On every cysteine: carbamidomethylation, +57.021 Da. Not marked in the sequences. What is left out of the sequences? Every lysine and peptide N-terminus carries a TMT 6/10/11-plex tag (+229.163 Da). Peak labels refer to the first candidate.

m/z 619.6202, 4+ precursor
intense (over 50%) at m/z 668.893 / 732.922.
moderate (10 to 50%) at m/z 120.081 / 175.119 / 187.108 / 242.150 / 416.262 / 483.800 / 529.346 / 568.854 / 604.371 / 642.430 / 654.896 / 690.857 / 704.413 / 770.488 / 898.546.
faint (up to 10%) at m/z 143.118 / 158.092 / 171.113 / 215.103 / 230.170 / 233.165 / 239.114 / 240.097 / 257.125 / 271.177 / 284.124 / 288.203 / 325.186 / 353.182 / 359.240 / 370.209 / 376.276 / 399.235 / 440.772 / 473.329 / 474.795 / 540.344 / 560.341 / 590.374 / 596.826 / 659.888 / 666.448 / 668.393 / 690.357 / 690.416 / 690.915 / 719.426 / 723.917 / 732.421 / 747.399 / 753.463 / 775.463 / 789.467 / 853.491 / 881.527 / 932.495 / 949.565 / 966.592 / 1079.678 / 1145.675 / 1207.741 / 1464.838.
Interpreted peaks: int(LG-CO) at 143.118; y1-NH3+ at 158.092; int(LG) at 171.113; y1+ at 175.119; cleaved tag at 230.170; int(LQ) at 242.150; int(QQ) at 257.125; y2-NH3+ at 271.177; int(PAD) at 284.124; y2+ at 288.203; y3+ at 359.240; int(LQQ) at 370.209; y4-NH3+ at 399.235; y4+ at 416.262; b7-H2O++ at 474.795; b7++ at 483.800; y5+ at 529.346; b8++ at 540.344; b9-NH3++ at 560.341; b9++ at 568.854; b10++ at 604.371; y6+ at 642.430; b11-H2O++ at 659.888; b4-NH3+ at 666.448; b11++ at 668.893; b12++ at 704.413; b13-H2O++ at 723.917; b13++ at 732.922; y7-NH3+ at 753.463; y7+ at 770.488; b14++ at 789.467; b15++ at 853.491; y8-NH3+ at 881.527; y8+ at 898.546; b7-NH3+ at 949.565; b7+ at 966.592; b8+ at 1079.678; b10+ at 1207.741; b13+ at 1464.838
ID: VVRVPADLGAEAGLQQLLGALR (prob. 99%)
PTMs: only the fixed ones
Chemical formula: C107[13C]4H192N31[15N]O31
Monoisotopic mass: 2474.4536 Da
Mass error: -0.8 ppm
Intensity explained: 78%
Bond coverage: 15 of 21
Protein: Sepiapterin reductase (SPR, P35270)
Protein positions: 63-84
Taxon: Homo sapiens
Observed mass: 2474.452 Da
Order not fixed by the main ion series: V1-D7

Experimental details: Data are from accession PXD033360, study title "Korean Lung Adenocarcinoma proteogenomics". Sample species: Homo sapiens. The sample was digested using trypsin. Which instrument and fragmentation? Q Exactive and HCD.